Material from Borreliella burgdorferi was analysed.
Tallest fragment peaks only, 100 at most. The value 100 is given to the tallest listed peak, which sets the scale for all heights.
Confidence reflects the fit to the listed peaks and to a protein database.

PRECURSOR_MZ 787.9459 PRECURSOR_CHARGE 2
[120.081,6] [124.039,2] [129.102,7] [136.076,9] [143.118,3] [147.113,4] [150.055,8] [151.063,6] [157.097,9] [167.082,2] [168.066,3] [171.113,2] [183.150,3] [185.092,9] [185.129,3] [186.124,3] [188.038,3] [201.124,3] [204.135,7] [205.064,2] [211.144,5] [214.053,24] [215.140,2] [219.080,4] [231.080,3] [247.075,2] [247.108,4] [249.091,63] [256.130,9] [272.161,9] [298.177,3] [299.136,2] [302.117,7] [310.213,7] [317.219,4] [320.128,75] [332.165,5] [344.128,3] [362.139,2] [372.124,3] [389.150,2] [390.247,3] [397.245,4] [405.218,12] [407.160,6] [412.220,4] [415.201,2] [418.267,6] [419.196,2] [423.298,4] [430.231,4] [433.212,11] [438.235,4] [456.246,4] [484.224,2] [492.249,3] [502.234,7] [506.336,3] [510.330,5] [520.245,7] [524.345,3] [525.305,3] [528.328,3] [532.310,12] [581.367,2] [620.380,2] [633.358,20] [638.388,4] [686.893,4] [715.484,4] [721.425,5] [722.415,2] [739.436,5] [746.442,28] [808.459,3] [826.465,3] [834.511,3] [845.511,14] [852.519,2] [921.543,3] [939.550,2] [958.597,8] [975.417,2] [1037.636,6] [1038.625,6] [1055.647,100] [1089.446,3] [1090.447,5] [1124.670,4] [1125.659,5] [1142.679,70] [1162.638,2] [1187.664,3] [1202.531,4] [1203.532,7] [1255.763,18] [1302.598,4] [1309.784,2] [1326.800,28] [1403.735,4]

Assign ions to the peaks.
m/z 1055.647: y10
m/z 320.128: b3
m/z 1142.679: y11
m/z 249.091: b2
m/z 1326.800: y13
m/z 746.442: y7
m/z 633.358: y6
m/z 1255.763: y12
m/z 845.511: y8
m/z 532.310: y5
m/z 405.218: a4
m/z 433.212: b4
m/z 185.092: b2-64
m/z 272.161: internal ALS
m/z 256.130: b3-64
m/z 958.597: y9
m/z 129.102: y1-18
m/z 520.245: b5
m/z 302.117: b3-18
m/z 310.213: internal PLV
m/z 502.234: b5-18
m/z 204.135: y2
m/z 1038.625: y10-17
m/z 1037.636: y10-18
m/z 418.267: y4
m/z 1125.659: y11-17
m/z 332.165: internal M[+15.9949]AL
m/z 211.144: internal PL
m/z 423.298: internal PLVL
m/z 1124.670: y11-18
m/z 397.245: internal SPLV
m/z 430.231: internal LTNT
m/z 147.113: y1
m/z 317.219: y3
m/z 219.080: internal M[+15.9949]A
m/z 456.246: b5-64
m/z 638.388: internal PLVLTN
m/z 298.177: internal LSP
m/z 143.118: internal LG-28
m/z 231.080: b2-18
m/z 186.124: y2-18
m/z 524.345: internal PLVLT
m/z 201.124: internal LS
m/z 183.150: internal PL-28
m/z 492.249: a5
m/z 185.129: internal AL
m/z 528.328: y10^2
m/z 215.140: internal LT
m/z 1309.784: y13-17
m/z 415.201: b4-18
m/z 171.113: internal LG
m/z 419.196: internal M[+15.9949]ALS

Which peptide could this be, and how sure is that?
TM[+15.9949]ALSPLVLTNTLGK
Confidence: 0.99